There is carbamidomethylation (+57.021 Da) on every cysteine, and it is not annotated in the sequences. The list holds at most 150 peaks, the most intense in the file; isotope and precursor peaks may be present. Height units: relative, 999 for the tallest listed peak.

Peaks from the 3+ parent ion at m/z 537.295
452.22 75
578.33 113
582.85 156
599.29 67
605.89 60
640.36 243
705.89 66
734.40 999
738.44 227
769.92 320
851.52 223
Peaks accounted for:
ion	m/z
y13(2+)	734.40
y14(2+)	769.92
y11(2+)	640.36
y6	738.44
y7	851.52
y10(2+)	582.85
y12(2+)	705.89
Possible peptides:
- AAGMDGQKITYTLIK - 0.99
Modified residues: none
Explained intensity: 88%
Cleavages seen: 7 of 14
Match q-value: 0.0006
Order not shown by the fragments: G6-K8, T10-K15

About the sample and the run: Species of origin: Arabidopsis thaliana. Sample details: strain: Col-0; time: 2.5 weeks growth; medium: soil, 16 hour photoperiod. For digestion, trypsin was used. The experiment used Q Exactive as its mass spectrometer.